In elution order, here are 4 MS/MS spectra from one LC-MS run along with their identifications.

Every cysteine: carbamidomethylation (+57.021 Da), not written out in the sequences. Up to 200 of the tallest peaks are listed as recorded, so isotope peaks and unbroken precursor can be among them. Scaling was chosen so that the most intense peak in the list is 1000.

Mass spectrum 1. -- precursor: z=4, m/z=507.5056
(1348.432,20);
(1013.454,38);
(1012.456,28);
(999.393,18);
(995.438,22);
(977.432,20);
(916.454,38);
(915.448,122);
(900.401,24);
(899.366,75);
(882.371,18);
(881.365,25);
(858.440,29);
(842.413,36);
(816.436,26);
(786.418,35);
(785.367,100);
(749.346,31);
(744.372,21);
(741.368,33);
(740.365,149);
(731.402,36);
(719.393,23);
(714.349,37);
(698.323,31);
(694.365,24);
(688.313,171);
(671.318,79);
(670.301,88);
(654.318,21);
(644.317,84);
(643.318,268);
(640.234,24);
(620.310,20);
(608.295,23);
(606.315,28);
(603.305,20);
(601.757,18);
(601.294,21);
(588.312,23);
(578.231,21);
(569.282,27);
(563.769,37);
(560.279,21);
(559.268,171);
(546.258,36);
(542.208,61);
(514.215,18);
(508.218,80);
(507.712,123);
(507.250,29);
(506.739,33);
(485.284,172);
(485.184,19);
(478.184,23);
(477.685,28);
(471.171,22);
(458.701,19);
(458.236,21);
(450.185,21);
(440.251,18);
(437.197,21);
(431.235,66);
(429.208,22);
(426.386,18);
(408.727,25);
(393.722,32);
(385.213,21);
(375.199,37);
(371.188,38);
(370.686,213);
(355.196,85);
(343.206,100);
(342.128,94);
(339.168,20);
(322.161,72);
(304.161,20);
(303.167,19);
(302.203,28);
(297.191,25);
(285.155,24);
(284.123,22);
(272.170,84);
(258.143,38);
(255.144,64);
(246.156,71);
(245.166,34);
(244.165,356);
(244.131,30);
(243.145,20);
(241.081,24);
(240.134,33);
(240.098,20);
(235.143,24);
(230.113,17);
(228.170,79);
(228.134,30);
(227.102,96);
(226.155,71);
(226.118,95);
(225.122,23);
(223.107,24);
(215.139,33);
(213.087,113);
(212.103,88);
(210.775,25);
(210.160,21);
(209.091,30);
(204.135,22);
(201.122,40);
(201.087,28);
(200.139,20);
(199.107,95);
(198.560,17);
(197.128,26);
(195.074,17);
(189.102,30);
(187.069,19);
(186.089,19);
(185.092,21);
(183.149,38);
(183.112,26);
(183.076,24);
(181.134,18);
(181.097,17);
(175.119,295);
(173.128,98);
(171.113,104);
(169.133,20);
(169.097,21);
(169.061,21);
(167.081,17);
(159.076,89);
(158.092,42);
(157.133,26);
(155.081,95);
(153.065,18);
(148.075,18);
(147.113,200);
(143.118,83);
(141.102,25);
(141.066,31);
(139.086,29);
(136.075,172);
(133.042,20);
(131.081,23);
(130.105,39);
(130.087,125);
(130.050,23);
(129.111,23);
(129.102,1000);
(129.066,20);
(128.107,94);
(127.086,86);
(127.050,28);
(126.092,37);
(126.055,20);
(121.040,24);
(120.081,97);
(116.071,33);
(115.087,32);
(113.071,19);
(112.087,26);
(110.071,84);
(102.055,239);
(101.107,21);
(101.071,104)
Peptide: KVPDEEANKDLPEGEEPK selected as M+3
Est. probability: 98%
Modifications: none | Share of listed intensity explained: 30% | Bond coverage: 10 of 17 | Species: Phaeodactylum tricornutum
Assignments:
m/z 147.113: y(1)
m/z 244.165: y(2)
m/z 559.268: y(5)
m/z 688.313: y(6)
m/z 785.367: y(7)
m/z 228.170: b(2)
m/z 440.251: b(4)
m/z 569.282: b(5)
m/z 285.155: b(5)^2
m/z 698.323: b(6)
m/z 563.769: b(10)^2
m/z 620.310: b(11)^2
m/z 129.102: y(1)-18
m/z 130.087: y(1)-17
m/z 226.155: y(2)-18
m/z 355.196: y(3)-18
m/z 670.301: y(6)-18
m/z 210.160: b(2)-18
m/z 101.107: a(1)
m/z 102.055: immonium E
m/z 245.166: y(2)+i

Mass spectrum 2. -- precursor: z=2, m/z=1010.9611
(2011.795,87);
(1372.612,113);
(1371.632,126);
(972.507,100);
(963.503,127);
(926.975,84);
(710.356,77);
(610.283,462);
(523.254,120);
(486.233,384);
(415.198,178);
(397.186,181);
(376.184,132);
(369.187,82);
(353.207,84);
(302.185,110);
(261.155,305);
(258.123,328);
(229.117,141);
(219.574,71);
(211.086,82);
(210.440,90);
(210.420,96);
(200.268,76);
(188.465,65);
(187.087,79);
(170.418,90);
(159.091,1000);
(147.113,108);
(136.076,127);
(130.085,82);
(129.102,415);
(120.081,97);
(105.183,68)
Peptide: EVWAVGGSNTM[Oxidation]YVSFDGGK selected as M+1
Est. probability: 90%
Modifications: oxidation on M11 | Share of listed intensity explained: 70% | Bond coverage: 8 of 18 | Species: Phaeodactylum tricornutum
Assignments:
m/z 147.113: y(1)
m/z 261.155: y(3)
m/z 376.184: y(4)
m/z 523.254: y(5)
m/z 610.283: y(6)
m/z 229.117: b(2)
m/z 415.198: b(3)
m/z 486.233: b(4)
m/z 129.102: y(1)-18
m/z 130.085: y(1)-17
m/z 397.186: b(3)-18
m/z 258.123: internal WA
m/z 120.081: immonium F
m/z 136.076: immonium Y
m/z 159.091: immonium W

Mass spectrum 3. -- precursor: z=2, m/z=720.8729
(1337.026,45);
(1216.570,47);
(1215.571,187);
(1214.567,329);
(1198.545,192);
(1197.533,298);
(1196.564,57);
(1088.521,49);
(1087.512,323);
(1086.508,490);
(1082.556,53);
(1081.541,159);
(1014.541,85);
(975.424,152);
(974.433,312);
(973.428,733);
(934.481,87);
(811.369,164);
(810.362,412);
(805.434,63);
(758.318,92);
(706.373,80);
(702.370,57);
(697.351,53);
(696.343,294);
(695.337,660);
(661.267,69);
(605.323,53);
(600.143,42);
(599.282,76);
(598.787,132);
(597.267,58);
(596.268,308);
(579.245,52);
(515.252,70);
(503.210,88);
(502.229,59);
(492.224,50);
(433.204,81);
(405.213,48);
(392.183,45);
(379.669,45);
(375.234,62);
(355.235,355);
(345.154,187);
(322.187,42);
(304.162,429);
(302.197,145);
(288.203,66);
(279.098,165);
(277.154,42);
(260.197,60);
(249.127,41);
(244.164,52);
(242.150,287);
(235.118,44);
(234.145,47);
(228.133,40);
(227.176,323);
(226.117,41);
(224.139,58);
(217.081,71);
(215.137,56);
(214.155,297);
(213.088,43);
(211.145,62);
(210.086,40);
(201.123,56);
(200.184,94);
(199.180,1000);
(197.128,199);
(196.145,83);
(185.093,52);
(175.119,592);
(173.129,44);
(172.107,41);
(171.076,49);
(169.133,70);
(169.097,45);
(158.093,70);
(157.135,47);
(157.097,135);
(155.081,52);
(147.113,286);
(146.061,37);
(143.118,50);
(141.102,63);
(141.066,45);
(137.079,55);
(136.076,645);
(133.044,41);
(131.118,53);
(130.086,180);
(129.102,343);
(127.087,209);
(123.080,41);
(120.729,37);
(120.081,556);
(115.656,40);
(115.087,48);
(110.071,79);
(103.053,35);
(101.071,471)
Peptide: IIQLYDVYEER
Est. probability: 99%
Modifications: none | Precursor mass error: +1.1 ppm | Share of listed intensity explained: 64% | Bond coverage: 9 of 10 | Species: Phaeodactylum tricornutum
Assignments:
m/z 175.119: y(1)
m/z 304.162: y(2)
m/z 433.204: y(3)
m/z 596.268: y(4)
m/z 695.337: y(5)
m/z 810.362: y(6)
m/z 973.428: y(7)
m/z 1086.508: y(8)
m/z 1214.567: y(9)
m/z 227.176: b(2)
m/z 355.235: b(3)
m/z 158.093: y(1)-17
m/z 579.245: y(4)-17
m/z 1196.564: y(9)-18
m/z 1197.533: y(9)-17
m/z 598.787: y(9)-18^2
m/z 199.180: a(2)
m/z 214.155: internal IQ-28
m/z 242.150: internal IQ
m/z 277.154: internal LY
m/z 279.098: internal YD
m/z 392.183: internal LYD
m/z 405.213: internal QLY
m/z 101.071: immonium Q
m/z 136.076: immonium Y
m/z 137.079: immonium Y+i
m/z 200.184: a(2)+i
m/z 597.267: y(4)+i
m/z 696.343: y(5)+i
m/z 697.351: y(5)+2i
m/z 811.369: y(6)+i
m/z 974.433: y(7)+i
m/z 1087.512: y(8)+i
m/z 1088.521: y(8)+2i
m/z 1198.545: y(9)-17+i
m/z 1215.571: y(9)+i
m/z 1216.570: y(9)+2i

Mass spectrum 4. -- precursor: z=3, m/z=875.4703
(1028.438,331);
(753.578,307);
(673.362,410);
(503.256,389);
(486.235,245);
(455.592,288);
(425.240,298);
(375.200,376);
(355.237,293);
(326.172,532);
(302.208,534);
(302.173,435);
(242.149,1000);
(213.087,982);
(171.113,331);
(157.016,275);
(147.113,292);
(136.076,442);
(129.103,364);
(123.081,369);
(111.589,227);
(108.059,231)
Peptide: VAAIIGQGGTSIPDIVETVEAVQGGNK selected as M+1
Est. probability: 90%
Modifications: none | Share of listed intensity explained: 55% | Bond coverage: 7 of 26 | Species: Phaeodactylum tricornutum
Assignments:
m/z 147.113: y(1)
m/z 375.200: y(4)
m/z 503.256: y(5)
m/z 673.362: y(7)
m/z 171.113: b(2)
m/z 242.149: b(3)
m/z 355.237: b(4)
m/z 129.103: y(1)-18
m/z 486.235: y(5)-17
m/z 302.173: internal TSI
m/z 326.172: internal IPD
m/z 425.240: internal PDIV

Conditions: Sample from Phaeodactylum tricornutum. The study provides a reference proteome of the model diatom Phaeodactylum tricornutum under nitrogen shortage. Cells were grown for 7 days in triplicate flasks in nitrogen-rich (10N10P) or nitrate-free (00N10P) artificial seawater medium, and proteomes were compared by label-free quantitative proteomics. Experimental condition: strain: Pt1 CCMP2561; material: cells; time: 7 days. Digestion was done with trypsin. MS instrument: Q Exactive HF | fragmentation: HCD.